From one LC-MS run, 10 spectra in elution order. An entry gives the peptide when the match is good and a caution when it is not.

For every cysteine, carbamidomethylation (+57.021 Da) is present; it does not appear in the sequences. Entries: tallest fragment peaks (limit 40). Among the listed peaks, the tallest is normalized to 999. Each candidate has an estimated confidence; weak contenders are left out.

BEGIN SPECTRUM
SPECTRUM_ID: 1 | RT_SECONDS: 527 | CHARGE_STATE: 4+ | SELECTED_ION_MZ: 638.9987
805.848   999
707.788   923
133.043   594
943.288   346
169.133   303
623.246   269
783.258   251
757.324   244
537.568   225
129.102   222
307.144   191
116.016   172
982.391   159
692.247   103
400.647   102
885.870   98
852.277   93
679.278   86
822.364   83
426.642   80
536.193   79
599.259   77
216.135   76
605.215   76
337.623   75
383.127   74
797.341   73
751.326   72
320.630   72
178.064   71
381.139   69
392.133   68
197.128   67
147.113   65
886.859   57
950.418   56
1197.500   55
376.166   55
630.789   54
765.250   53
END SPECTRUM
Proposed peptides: {"KSCCSCCPVGCSKCAQGCVCK": "99%"}
Fragment annotation: [(129.102, "y_1-18"), (133.043, "imm. C(cam)"), (147.113, "y_1"), (169.133, "internal PV-28"), (197.128, "internal PV"), (216.135, "b_2"), (307.144, "y_2"), (376.166, "b_3"), (383.127, "b_6-18(2+)"), (392.133, "b_6(2+)"), (536.193, "b_4"), (537.568, "y_14(3+)"), (599.259, "y_10(2+)"), (605.215, "b_5-18"), (679.278, "y_11(2+)"), (707.788, "y_12(2+)"), (751.326, "y_6"), (757.324, "y_13(2+)"), (765.250, "b_6-18"), (783.258, "b_6"), (797.341, "y_14-17(2+)"), (805.848, "y_14(2+)"), (822.364, "y_7"), (885.870, "y_15(2+)"), (943.288, "b_7"), (982.391, "y_8")]

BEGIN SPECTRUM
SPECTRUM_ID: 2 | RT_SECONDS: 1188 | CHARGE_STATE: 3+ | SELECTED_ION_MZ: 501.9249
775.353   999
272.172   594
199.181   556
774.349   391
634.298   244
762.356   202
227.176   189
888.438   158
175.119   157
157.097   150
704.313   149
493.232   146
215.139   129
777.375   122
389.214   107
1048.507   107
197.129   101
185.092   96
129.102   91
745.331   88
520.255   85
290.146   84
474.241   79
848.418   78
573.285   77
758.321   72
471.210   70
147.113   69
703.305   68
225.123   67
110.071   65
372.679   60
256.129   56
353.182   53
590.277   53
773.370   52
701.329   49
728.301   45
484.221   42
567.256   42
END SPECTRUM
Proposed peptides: {"SPAEAPLHVQSDPR": "90%"}
Fragment annotation: [(110.071, "imm. H"), (157.097, "a_2"), (175.119, "y_1"), (185.092, "b_2"), (256.129, "b_3"), (272.172, "y_2")]

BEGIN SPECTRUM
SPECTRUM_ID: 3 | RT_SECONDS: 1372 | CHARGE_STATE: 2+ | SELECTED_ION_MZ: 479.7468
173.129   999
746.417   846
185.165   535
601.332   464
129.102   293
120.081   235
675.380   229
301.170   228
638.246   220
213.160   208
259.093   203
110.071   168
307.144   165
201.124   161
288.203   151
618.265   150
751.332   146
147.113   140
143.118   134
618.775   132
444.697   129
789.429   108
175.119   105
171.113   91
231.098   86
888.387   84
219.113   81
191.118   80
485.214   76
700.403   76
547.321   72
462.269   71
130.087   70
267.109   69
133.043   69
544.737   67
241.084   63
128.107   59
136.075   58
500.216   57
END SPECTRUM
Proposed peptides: {"EEVPTDLR": "98%"}
Fragment annotation: [(175.119, "y_1"), (231.098, "a_2"), (241.084, "b_2-18"), (259.093, "b_2"), (288.203, "y_2"), (301.170, "y_5(2+)"), (601.332, "y_5"), (700.403, "y_6")]

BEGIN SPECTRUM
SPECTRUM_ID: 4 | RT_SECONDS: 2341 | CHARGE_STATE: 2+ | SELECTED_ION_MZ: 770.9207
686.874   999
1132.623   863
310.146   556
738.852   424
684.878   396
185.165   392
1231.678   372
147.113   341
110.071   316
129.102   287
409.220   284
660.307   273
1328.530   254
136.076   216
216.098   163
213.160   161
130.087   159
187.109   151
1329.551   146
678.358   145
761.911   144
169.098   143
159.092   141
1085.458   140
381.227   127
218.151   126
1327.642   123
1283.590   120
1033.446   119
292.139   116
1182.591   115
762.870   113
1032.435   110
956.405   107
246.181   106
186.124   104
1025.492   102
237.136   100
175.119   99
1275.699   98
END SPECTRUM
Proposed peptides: {"ATHVGADTTLSQIVK": "90%"}
Fragment annotation: [(110.071, "imm. H"), (129.102, "y_1-18"), (130.087, "y_1-17"), (147.113, "y_1"), (185.165, "internal IV-28"), (213.160, "internal IV"), (216.098, "internal SQ"), (237.136, "internal HV"), (246.181, "y_2"), (292.139, "b_3-18"), (381.227, "a_4"), (409.220, "b_4"), (684.878, "y_13(2+)"), (761.911, "precursor-18(2+)"), (1132.623, "y_11")]

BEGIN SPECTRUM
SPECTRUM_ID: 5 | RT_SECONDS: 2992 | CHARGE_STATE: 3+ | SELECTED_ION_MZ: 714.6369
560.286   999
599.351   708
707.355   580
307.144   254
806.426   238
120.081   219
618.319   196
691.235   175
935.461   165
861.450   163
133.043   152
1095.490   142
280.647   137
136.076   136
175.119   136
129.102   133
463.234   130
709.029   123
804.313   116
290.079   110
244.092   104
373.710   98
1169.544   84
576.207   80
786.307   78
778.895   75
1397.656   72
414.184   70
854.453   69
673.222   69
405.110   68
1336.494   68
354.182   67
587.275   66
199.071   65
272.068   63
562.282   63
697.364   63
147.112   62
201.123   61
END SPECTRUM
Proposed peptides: {"GTQCEDINECEVFPGVCK": "99%"}
Fragment annotation: [(120.081, "imm. F"), (129.102, "y_1-18"), (133.043, "imm. C(cam)"), (147.112, "y_1"), (244.092, "internal NE"), (272.068, "internal CE-18"), (280.647, "y_5(2+)"), (290.079, "internal CE"), (307.144, "y_2"), (354.182, "y_6(2+)"), (405.110, "internal CED"), (414.184, "internal PGVC"), (463.234, "y_4"), (560.286, "y_5"), (576.207, "b_5"), (673.222, "b_6-18"), (691.235, "b_6"), (707.355, "y_6"), (786.307, "b_7-18"), (804.313, "b_7"), (806.426, "y_7"), (935.461, "y_8"), (1095.490, "y_9"), (1336.494, "b_11")]

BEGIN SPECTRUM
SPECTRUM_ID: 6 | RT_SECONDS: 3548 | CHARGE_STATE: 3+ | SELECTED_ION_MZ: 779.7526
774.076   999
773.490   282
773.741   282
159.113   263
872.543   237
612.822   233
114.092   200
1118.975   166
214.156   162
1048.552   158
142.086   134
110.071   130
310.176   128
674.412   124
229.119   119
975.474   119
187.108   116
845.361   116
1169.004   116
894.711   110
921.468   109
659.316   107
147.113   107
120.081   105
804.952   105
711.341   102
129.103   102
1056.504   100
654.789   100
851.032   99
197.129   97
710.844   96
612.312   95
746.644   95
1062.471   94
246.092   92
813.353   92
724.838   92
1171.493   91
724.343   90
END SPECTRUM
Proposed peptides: {"QLEETQHDKDQLVVTIEALK": "90%"}
Fragment annotation: [(110.071, "imm. H"), (129.103, "y_1-18"), (147.113, "y_1"), (214.156, "a_2"), (674.412, "y_6"), (711.341, "b_6-18"), (724.343, "b_12-18(2+)"), (724.838, "b_12-17(2+)"), (773.741, "precursor-18(3+)"), (774.076, "precursor-17(3+)"), (804.952, "y_14(2+)"), (872.543, "y_8"), (1048.552, "y_18(2+)")]

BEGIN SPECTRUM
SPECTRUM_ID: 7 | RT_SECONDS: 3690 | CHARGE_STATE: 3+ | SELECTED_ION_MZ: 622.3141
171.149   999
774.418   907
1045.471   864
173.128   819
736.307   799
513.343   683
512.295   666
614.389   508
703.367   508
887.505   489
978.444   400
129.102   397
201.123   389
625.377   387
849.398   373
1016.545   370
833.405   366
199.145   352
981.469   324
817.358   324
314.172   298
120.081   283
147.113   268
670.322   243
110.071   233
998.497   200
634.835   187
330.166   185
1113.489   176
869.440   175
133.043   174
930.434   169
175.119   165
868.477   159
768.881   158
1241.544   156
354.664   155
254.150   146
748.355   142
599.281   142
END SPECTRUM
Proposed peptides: {"TEKDDFIELCTPGVIK": "90%"}
Fragment annotation: [(120.081, "imm. F"), (129.102, "y_1-18"), (133.043, "imm. C(cam)"), (147.113, "y_1"), (254.150, "internal PGV"), (513.343, "y_5"), (614.389, "y_6"), (736.307, "b_6"), (774.418, "y_7"), (849.398, "b_7"), (887.505, "y_8"), (978.444, "b_8"), (1016.545, "y_9")]

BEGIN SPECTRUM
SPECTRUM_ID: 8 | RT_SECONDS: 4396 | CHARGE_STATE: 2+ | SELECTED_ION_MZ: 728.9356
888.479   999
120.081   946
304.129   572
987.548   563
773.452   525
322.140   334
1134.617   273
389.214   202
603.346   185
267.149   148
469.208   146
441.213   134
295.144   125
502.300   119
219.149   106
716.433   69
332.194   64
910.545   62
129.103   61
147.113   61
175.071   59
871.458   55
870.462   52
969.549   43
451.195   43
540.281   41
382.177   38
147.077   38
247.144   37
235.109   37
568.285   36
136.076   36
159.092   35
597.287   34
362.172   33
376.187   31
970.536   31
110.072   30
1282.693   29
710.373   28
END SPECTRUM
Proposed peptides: {"KLALELSALIEEK": "60%", "RLLDLLEGLTGQK at M+1": "5%"}
The evidence is split between these peptides.
Fragment annotation, taking the likeliest candidate: [(129.103, "y_1-18"), (147.113, "y_1")]

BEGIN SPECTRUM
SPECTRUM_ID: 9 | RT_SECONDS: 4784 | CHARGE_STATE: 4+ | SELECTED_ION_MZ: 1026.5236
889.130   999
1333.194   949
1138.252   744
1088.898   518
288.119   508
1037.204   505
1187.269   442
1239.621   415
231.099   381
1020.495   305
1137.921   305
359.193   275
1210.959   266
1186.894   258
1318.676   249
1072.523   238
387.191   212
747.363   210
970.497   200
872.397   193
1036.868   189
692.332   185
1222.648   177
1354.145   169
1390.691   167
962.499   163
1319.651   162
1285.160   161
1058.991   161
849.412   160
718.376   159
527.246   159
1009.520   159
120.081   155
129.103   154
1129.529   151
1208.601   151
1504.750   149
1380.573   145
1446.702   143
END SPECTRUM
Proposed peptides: {"TEGVSAFFGVTVQDPPVHIVNPQEHVFVHAITSECVR": "90%"}
Fragment annotation: [(120.081, "imm. F"), (231.099, "b_2"), (288.119, "b_3"), (359.193, "a_4"), (387.191, "b_4"), (527.246, "b_6-18"), (692.332, "b_7"), (889.130, "y_23(3+)"), (1036.868, "y_27(3+)"), (1037.204, "y_27(3+)+i"), (1072.523, "y_9"), (1088.898, "y_29(3+)"), (1137.921, "y_30(3+)"), (1138.252, "y_30(3+)+i"), (1239.621, "y_33(3+)"), (1318.676, "y_11"), (1333.194, "y_23(2+)"), (1390.691, "y_24(2+)")]

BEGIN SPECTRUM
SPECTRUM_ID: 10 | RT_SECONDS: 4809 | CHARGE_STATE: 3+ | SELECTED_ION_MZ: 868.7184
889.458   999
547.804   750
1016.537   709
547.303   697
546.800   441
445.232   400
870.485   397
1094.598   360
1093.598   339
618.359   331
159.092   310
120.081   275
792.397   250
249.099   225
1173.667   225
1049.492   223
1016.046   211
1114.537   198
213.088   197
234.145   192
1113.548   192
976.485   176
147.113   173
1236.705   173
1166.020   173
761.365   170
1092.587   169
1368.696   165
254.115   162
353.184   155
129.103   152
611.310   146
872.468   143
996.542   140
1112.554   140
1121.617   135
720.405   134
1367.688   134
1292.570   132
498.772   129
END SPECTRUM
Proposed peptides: {"YM(ox)SMLAASGPTWDQCPPFQWSK": "45%", "YMSM(ox)LAASGPTWDQCPPFQWSK": "40%"}
Same sequence; the site is what is uncertain.
Fragment annotation, taking the likeliest candidate: [(120.081, "imm. F"), (129.103, "y_1-18"), (147.113, "y_1"), (159.092, "imm. W"), (234.145, "y_2"), (445.232, "y_7(2+)"), (792.397, "y_6"), (889.458, "y_7"), (1049.492, "y_8"), (1292.570, "y_10")]

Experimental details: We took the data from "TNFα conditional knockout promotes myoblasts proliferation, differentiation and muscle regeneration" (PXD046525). Species sampled: Mus musculus. Nuclear/cytoplasmic protein kit extraction, sonication, acetone precipitation, trypsin digestion, DTT/IAA; nanoLC (EASY-nLC 1200, 25 cm C18, 90 min gradient) on Orbitrap Exploris 480 with FAIMS (-45/-65 V), DDA top-25 HCD. Recorded for this sample: material: primary myoblasts; genotype: floxed control (Tnf flox); time: 2 days differentiation; extract: cytoplasmic protein fraction. The proteins had been digested by trypsin. How were the spectra acquired? On Orbitrap Exploris 480, using HCD.